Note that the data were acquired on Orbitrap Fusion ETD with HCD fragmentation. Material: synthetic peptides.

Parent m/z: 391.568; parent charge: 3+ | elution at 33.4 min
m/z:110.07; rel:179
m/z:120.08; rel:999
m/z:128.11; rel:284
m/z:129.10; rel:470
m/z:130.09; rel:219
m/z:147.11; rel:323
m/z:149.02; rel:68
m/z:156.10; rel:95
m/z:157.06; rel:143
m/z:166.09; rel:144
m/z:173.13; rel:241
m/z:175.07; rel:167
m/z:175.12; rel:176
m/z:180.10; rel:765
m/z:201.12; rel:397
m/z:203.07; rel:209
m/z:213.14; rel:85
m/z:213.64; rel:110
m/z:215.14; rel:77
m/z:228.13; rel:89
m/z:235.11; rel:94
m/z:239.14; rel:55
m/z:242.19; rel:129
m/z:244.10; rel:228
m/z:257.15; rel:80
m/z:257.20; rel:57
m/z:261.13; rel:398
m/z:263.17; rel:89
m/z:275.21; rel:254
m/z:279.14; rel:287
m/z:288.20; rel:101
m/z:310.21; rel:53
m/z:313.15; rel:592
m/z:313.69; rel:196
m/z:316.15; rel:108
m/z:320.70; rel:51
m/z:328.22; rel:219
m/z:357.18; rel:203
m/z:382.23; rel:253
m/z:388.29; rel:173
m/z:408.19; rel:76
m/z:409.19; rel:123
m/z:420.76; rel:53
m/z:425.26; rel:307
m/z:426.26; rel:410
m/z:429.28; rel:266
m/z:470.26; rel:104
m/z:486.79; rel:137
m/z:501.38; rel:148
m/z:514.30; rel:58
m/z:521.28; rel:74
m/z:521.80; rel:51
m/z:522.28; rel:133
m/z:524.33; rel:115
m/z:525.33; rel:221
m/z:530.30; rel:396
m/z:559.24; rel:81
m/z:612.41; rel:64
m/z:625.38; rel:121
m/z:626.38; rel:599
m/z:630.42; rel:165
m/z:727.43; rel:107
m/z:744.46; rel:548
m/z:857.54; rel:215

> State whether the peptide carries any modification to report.
No modification to report.

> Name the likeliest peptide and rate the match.
ISDLNELLKK (99%)

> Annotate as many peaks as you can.
m/z 129.10: y1-H2O
m/z 130.09: y1-NH3
m/z 147.11: y1
m/z 173.13: a2
m/z 201.12: b2
m/z 257.20: y2-H2O
m/z 275.21: y2
m/z 316.15: b3
m/z 357.18: internal LNE
m/z 388.29: y3
m/z 420.76: y7-NH3++
m/z 429.28: y7++
m/z 470.26: internal LNEL
m/z 486.79: y8++
m/z 501.38: y4
m/z 521.80: y9-NH3++
m/z 530.30: y9++
m/z 612.41: y5-H2O
m/z 630.42: y5
m/z 727.43: y6-NH3
m/z 744.46: y6
m/z 857.54: y7

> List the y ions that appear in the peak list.
y1, y2, y3, y4, y5, y6, y7, y8 and y9.

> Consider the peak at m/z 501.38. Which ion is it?
The m/z 501.38 peak is y4, meaning the last 4 residues (LLKK), charge 1+.